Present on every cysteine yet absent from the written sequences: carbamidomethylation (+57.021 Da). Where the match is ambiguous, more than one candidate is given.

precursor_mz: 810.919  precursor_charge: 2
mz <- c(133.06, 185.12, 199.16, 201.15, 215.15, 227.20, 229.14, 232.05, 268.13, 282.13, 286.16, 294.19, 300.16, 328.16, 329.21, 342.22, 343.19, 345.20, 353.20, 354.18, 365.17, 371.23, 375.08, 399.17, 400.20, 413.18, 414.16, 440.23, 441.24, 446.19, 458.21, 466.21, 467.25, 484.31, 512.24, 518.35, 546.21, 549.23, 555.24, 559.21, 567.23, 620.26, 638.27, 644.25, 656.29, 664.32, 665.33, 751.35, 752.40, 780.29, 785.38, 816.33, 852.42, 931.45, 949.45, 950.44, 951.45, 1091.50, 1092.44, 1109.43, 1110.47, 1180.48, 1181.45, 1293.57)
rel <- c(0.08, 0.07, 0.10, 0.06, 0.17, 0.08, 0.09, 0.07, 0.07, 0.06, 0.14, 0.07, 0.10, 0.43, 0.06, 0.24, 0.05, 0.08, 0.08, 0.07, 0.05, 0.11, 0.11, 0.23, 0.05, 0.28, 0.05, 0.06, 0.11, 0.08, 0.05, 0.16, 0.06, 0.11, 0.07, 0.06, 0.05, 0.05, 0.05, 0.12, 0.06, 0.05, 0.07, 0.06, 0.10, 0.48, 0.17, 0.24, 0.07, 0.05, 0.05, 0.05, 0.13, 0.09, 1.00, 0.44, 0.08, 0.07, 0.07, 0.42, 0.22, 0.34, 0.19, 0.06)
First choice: VDILACPTSPTTAFK [firm]
Elemental formula: C72H117N17O23S | Calculated monoisotopic mass: 1619.8229 Da | Source protein: Glutamyl-tRNA(Gln) amidotransferase subunit A (gatA, Q113L8) | Organism: Trichodesmium erythraeum | Observed mass: 1619.823 Da | Residues whose order the peaks leave open: V1-D2, F14-K15
Matched peaks: b2 (215.15), y2 (294.19), a3 (300.16), b3 (328.16), y3 (365.17), a4 (413.18), b4 (441.24), y4 (466.21), y4 isotope (467.25), a5 (484.31), b5 (512.24), y10-H2O++ (546.21), y5-H2O (549.23), y10++ (555.24), y5 (567.23), y12-H2O++ (638.27), a6 (644.25), y6 (664.32), y6 isotope (665.33), y7 (751.35), y7 isotope (752.40), y8 (852.42), y9-H2O (931.45), y9 (949.45), y9 isotope (950.44), y10-H2O (1091.50), y10 (1109.43), y10 isotope (1110.47), y11 (1180.48), y11 isotope (1181.45), y12 (1293.57)

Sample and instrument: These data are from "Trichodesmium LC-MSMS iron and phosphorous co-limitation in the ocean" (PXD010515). Origin (species): Trichodesmium erythraeum IMS101. Sample conditions: strain: IMS101. Protease used: trypsin. The data come from Orbitrap Fusion. Low-resolution MS/MS; allow 0.5 m/z on fragment masses.